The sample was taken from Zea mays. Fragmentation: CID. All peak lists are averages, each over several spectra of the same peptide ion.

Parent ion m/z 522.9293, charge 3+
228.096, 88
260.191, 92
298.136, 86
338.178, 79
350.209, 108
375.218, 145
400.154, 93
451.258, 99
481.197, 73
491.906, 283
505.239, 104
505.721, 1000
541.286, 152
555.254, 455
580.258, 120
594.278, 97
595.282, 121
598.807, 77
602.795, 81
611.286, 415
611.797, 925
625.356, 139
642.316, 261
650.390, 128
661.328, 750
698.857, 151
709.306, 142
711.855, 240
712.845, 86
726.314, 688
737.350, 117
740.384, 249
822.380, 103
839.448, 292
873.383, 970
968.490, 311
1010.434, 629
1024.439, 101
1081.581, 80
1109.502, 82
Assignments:
- y7++, 505.721
- y6, 873.383
- y9++, 611.797
- y10++, 661.328
- y5, 726.314
- y7, 1010.434
- y8++, 555.254
- y4, 611.286
- y11++, 711.855
- internal-LVH, 350.209
- y3, 451.258
- internal-HFD, 400.154
- b3-H2O, 228.096
- y8, 1109.502
- y9-H2O++, 602.795
- y2, 338.178
Peptide candidates:
  GSTVLVHFDC(cam)IYR: near certain, 99%
Mods: carbamidomethylation on C10
Chemical formula: C70H107N19O20S
Monoisotopic mass: 1565.7660 Da
Intensity explained: 66%
Bond coverage: 10 of 12
Order not shown by the fragments: G1-S2, Y12-R13